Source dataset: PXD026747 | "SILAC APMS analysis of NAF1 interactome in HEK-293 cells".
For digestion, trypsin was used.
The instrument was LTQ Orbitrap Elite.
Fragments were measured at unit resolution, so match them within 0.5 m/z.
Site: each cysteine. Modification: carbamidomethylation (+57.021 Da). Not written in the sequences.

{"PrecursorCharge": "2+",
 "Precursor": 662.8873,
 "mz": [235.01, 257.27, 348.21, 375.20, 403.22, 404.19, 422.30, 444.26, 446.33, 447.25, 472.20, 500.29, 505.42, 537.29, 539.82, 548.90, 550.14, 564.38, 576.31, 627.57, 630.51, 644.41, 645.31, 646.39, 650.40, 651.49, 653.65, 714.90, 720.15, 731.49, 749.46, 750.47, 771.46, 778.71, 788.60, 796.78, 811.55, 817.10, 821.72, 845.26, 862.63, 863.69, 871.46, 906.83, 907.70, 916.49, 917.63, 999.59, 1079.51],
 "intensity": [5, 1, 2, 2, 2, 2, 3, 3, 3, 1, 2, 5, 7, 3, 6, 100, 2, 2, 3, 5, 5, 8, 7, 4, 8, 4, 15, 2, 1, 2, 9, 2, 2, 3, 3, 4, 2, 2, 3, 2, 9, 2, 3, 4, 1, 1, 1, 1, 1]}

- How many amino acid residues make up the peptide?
  Residue count: 11.

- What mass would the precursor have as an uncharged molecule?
  The expression (m/z − 1.00728) × 2 evaluates to 1323.760 Da.

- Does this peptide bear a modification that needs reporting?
  Yes, namely a heavy SILAC label on R11.

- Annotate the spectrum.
  404.19 → y(3)-H2O
422.30 → y(3)
500.29 → y(8)++
537.29 → y(4)
548.90 → y(9)++
576.31 → b(5)
650.40 → y(5)
651.49 → y(5) 13C
653.65 → prec-H2O++
731.49 → y(6)-H2O
749.46 → y(6)
750.47 → y(6) 13C
771.46 → b(7)-NH3
788.60 → b(7)
862.63 → y(7)
863.69 → y(7) 13C

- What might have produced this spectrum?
  LDPHLVLDQLR[+6.0201], 99%

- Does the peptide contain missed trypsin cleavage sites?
  No.

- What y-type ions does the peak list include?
  y3, y4, y5, y6, y7, y8 and y9.